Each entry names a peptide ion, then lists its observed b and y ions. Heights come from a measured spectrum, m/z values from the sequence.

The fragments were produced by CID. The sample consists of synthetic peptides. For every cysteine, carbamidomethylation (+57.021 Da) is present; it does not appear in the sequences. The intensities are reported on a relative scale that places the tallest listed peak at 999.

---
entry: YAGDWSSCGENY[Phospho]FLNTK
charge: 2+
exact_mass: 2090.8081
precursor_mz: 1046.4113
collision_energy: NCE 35
MZ: [362.203, 407.156, 475.287, 554.739, 583.250, 593.235, 622.356, 663.265, 680.267, 706.781, 750.297, 767.299, 843.337, 865.386, 927.330, 929.361, 964.880, 979.428, 984.352, 1108.471, 1113.394, 1165.493, 1227.437, 1325.523, 1412.555, 1470.467, 1499.587, 1617.535, 1685.667, 1730.619, 1844.662, 1928.752, 1945.710]
RelativeIntensity: [250, 130, 230, 30, 140, 350, 490, 80, 150, 160, 160, 220, 549, 350, 330, 679, 190, 500, 200, 30, 230, 999, 100, 210, 969, 300, 869, 150, 260, 230, 110, 30, 30]
ion: ["y3", "b4", "y4", "y8++", "y9++", "b5", "y5", "y10++", "b6", "y11++", "y12++", "b7", "y13++", "y6", "b8", "y15++", "y16++", "y7", "b9", "y8", "b10", "y9", "b11", "y10", "y11", "b12", "y12", "b13", "y13", "b14", "b15", "y16", "b16"]

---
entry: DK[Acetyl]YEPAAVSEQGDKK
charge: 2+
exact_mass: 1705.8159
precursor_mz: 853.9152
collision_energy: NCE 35
MZ: [275.208, 286.140, 390.235, 447.256, 449.203, 565.296, 575.315, 578.246, 629.817, 704.357, 711.349, 746.336, 791.389, 796.402, 817.373, 890.458, 916.441, 961.495, 1003.473, 1032.532, 1129.585, 1132.516, 1258.627, 1260.574, 1317.596, 1421.691, 1432.623]
RelativeIntensity: [40, 100, 10, 20, 220, 80, 40, 90, 20, 30, 110, 30, 240, 390, 70, 120, 110, 100, 20, 30, 999, 20, 190, 20, 10, 120, 70]
ion: ["y2", "b2", "y3", "y4", "b3", "y11++", "y5", "b4", "y12++", "y6", "y13++", "b6", "y7", "y14++", "b7", "y8", "b8", "y9", "b9", "y10", "y11", "b10", "y12", "b11", "b12", "y13", "b13"]

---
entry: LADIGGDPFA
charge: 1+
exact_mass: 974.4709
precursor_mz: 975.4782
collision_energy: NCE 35
MZ: [300.155, 334.176, 413.239, 449.203, 470.261, 506.225, 527.282, 563.246, 642.309, 676.330, 791.357, 862.394, 886.430]
RelativeIntensity: [50, 100, 50, 20, 40, 10, 10, 110, 999, 130, 80, 10, 609]
ion: ["b3", "y3", "b4", "y4", "b5", "y5", "b6", "y6", "b7", "y7", "y8", "y9", "b9"]

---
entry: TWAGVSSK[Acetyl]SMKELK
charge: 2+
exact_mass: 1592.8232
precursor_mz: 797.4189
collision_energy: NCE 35
MZ: [260.197, 288.134, 359.171, 389.239, 416.193, 453.260, 496.776, 515.261, 517.334, 539.255, 540.292, 589.826, 602.293, 603.303, 618.337, 648.375, 653.855, 667.824, 724.366, 735.407, 746.895, 859.431, 905.512, 946.463, 992.544, 1077.503, 1079.577, 1178.645, 1205.598, 1235.666, 1306.703, 1334.641, 1447.725]
RelativeIntensity: [140, 120, 40, 50, 50, 20, 120, 70, 80, 20, 60, 40, 30, 10, 220, 70, 729, 80, 30, 200, 110, 30, 110, 20, 240, 30, 999, 120, 60, 320, 370, 290, 200]
ion: ["y2", "b2", "b3", "y3", "b4", "y7++", "y8++", "b5", "y4", "b10++", "y9++", "y10++", "b6", "b11++", "y11++", "y5", "y12++", "b12++", "b13++", "y6", "y13++", "b8", "y7", "b9", "y8", "b10", "y9", "y10", "b11", "y11", "y12", "b12", "b13"]

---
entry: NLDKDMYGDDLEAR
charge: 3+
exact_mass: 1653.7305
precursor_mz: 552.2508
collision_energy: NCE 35
MZ: [228.134, 244.645, 246.156, 302.158, 359.165, 375.199, 388.183, 440.697, 469.208, 469.714, 488.283, 526.721, 535.235, 584.235, 586.283, 603.310, 640.777, 656.796, 705.298, 714.309, 717.324, 718.337, 770.851, 775.358, 880.387, 938.421, 1167.462]
RelativeIntensity: [90, 20, 50, 10, 30, 210, 40, 70, 80, 30, 110, 90, 40, 90, 20, 110, 80, 60, 110, 999, 80, 120, 60, 210, 60, 20, 20]
ion: ["b2", "y4++", "y2", "y5++", "b6++", "y3", "y7++", "b7++", "b8++", "y8++", "y4", "b9++", "y9++", "b10++", "b5", "y5", "b11++", "y11++", "b12++", "y12++", "b6", "y6", "y13++", "y7", "b7", "y8", "b10"]

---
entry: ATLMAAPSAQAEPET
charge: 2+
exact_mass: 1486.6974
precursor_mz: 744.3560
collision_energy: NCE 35
MZ: [346.161, 417.217, 475.203, 488.254, 546.241, 559.291, 656.344, 674.299, 814.413, 832.368, 929.421, 942.471, 1000.458, 1013.508, 1071.495, 1142.551, 1202.536]
RelativeIntensity: [310, 30, 30, 120, 20, 400, 40, 110, 90, 20, 999, 60, 290, 80, 80, 559, 30]
ion: ["y3", "b4", "y4", "b5", "y5", "b6", "b7", "y6", "b9", "y8", "y9", "b10", "y10", "b11", "y11", "b12", "y12"]

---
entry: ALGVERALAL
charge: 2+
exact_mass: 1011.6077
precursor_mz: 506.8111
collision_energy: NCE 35
MZ: [185.128, 203.139, 242.150, 313.685, 316.223, 341.218, 349.203, 387.260, 405.745, 414.751, 441.264, 470.261, 471.293, 543.361, 626.362, 672.404, 697.399, 771.472, 810.483, 828.494, 881.520]
RelativeIntensity: [190, 450, 80, 170, 50, 130, 30, 30, 220, 80, 819, 40, 80, 80, 100, 460, 170, 60, 999, 669, 400]
ion: ["b2", "y2", "b3", "b6++", "y3", "b4", "b7++", "y4", "b8++", "y8++", "b9++", "b5", "y9++", "y5", "b6", "y6", "b7", "y7", "b8", "y8", "b9"]

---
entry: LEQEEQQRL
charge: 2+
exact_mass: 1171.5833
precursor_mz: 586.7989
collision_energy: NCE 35
MZ: [243.134, 288.203, 371.193, 416.262, 465.736, 500.235, 521.252, 530.257, 544.320, 629.278, 673.363, 757.336, 802.405, 885.395, 930.464, 1059.506]
RelativeIntensity: [190, 320, 130, 360, 889, 140, 999, 130, 360, 120, 330, 140, 410, 140, 440, 20]
ion: ["b2", "y2", "b3", "y3", "y7++", "b4", "b8++", "y8++", "y4", "b5", "y5", "b6", "y6", "b7", "y7", "y8"]

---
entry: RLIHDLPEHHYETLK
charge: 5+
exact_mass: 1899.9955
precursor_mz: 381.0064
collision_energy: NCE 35
MZ: [135.600, 147.113, 181.126, 260.197, 270.192, 282.505, 309.828, 318.185, 325.519, 327.179, 361.245, 371.205, 374.727, 383.277, 385.193, 395.708, 416.891, 423.253, 461.230, 464.238, 471.246, 487.775, 490.287, 506.916, 514.260, 520.335, 528.759, 547.943, 556.304, 577.285, 624.833, 635.362, 653.350, 691.341, 748.446, 770.886, 790.409, 974.542]
RelativeIntensity: [220, 180, 20, 200, 140, 40, 400, 999, 30, 380, 899, 100, 400, 50, 30, 190, 899, 230, 110, 500, 230, 190, 120, 280, 470, 240, 50, 200, 539, 270, 140, 200, 60, 10, 140, 20, 40, 30]
ion: ["b2++", "y1", "y3++", "y2", "b2", "b7+++", "y7+++", "b5++", "b8+++", "y5++", "y3", "b9+++", "b6++", "b3", "y9+++", "y6++", "b10+++", "b7++", "y11+++", "y7++", "b11+++", "b8++", "y4", "y12+++", "b12+++", "b4", "y8++", "b13+++", "b9++", "y9++", "b10++", "b5", "y5", "y11++", "b6", "b12++", "y6", "b8"]

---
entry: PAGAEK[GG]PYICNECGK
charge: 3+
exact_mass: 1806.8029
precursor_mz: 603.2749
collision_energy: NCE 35
MZ: [204.134, 226.119, 297.156, 334.672, 364.165, 383.198, 384.144, 426.198, 440.686, 464.730, 493.208, 521.272, 522.218, 570.744, 607.250, 658.309, 668.336, 691.813, 722.830, 756.334, 765.389, 767.281, 791.853, 802.845, 820.364, 831.356, 855.882, 880.365, 928.452, 1041.536, 1043.428, 1140.481]
RelativeIntensity: [30, 70, 100, 90, 110, 40, 80, 160, 110, 280, 80, 460, 30, 679, 30, 30, 400, 320, 60, 120, 10, 999, 60, 50, 779, 40, 230, 390, 110, 50, 70, 350]
ion: ["y2", "b3", "b4", "b6++", "y3", "b7++", "y6++", "b5", "y7++", "b8++", "y4", "b9++", "y8++", "y9++", "y5", "b11++", "b6", "y10++", "b12++", "y11++", "b7", "y6", "y12++", "b13++", "y13++", "b14++", "y14++", "y7", "b8", "b9", "y8", "y9"]

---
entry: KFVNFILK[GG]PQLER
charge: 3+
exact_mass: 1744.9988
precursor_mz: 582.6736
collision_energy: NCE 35
MZ: [175.119, 304.162, 321.682, 375.239, 417.246, 442.751, 489.282, 499.293, 545.304, 552.832, 555.835, 601.358, 629.369, 636.350, 642.357, 665.388, 686.391, 721.930, 735.925, 749.434, 786.451, 809.459, 862.519, 884.495, 997.579, 1104.656]
RelativeIntensity: [10, 20, 300, 60, 60, 230, 30, 140, 300, 490, 60, 10, 20, 100, 999, 30, 10, 40, 30, 210, 20, 100, 190, 70, 70, 80]
ion: ["y1", "y2", "y5++", "b3", "y3", "y6++", "b4", "y7++", "y4", "b8++", "y8++", "b9++", "y9++", "b5", "y5", "b10++", "y10++", "b11++", "y11++", "b6", "b12++", "y12++", "b7", "y6", "y7", "b8"]

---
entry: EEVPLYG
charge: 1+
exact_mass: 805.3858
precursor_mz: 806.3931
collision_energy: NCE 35
MZ: [239.103, 358.161, 449.239, 548.308, 568.298, 731.361]
RelativeIntensity: [20, 10, 999, 80, 110, 749]
ion: ["y2", "b3", "y4", "y5", "b5", "b6"]

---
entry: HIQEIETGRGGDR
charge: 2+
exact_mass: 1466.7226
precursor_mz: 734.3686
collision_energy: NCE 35
MZ: [251.150, 347.167, 379.209, 404.189, 480.746, 508.251, 532.778, 545.268, 609.297, 621.336, 647.313, 665.839, 718.359, 750.378, 847.402, 851.426, 908.447, 960.486, 1064.548, 1089.528, 1121.570, 1217.587, 1293.618]
RelativeIntensity: [110, 10, 20, 110, 40, 130, 10, 50, 170, 90, 160, 180, 150, 170, 70, 20, 20, 50, 90, 10, 30, 30, 999]
ion: ["b2", "y3", "b3", "y4", "y9++", "b4", "b9++", "y10++", "y11++", "b5", "b12++", "y12++", "y7", "b6", "y8", "b7", "b8", "y9", "b9", "y10", "b10", "y11", "b12"]

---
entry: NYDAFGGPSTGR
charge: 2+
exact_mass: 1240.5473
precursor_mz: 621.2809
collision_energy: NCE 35
MZ: [232.140, 278.114, 333.188, 393.140, 464.178, 482.728, 517.273, 564.259, 574.294, 611.246, 631.316, 668.267, 725.289, 778.384, 849.421, 909.374, 964.448, 1010.421, 1067.443]
RelativeIntensity: [70, 260, 60, 140, 270, 30, 260, 80, 380, 430, 999, 140, 100, 599, 290, 30, 639, 80, 20]
ion: ["y2", "b2", "y3", "b3", "b4", "y10++", "y5", "y11++", "y6", "b5", "y7", "b6", "b7", "y8", "y9", "b9", "y10", "b10", "b11"]